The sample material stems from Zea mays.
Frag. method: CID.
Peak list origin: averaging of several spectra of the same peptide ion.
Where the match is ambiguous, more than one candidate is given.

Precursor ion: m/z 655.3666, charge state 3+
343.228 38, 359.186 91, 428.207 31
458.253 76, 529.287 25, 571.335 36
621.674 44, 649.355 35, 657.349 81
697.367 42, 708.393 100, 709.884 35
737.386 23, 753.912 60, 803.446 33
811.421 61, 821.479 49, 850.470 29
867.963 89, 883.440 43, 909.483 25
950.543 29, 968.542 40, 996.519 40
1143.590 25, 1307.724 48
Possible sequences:
#1 TKLDAQPELFIHIVPDK (prob. 0.99)
Chemical formula: C91H146N22O26; Theoretical neutral mass: 1963.0779 Da; Matched intensity: 98%; Bond coverage: 14 of 16
Assignments: 359.186: y3, 571.335: y5, 708.393: y6, 821.479: y7, 968.542: y8, 1307.724: y11, 811.421: y14 2+, 867.963: y15 2+, 621.674: y16 3+, 343.228: b3, 458.253: b4, 529.287: b5, 657.349: b6, 883.440: b8, 996.519: b9, 1143.590: b10, 697.367: b12 2+, 753.912: b13 2+, 803.446: b14 2+, 909.483: b16 2+, 950.543: y8-H2O, 709.884: y12-NH3 2+, 649.355: p-H2O 3+, 428.207: LDAQ internal, 737.386: PELFIH internal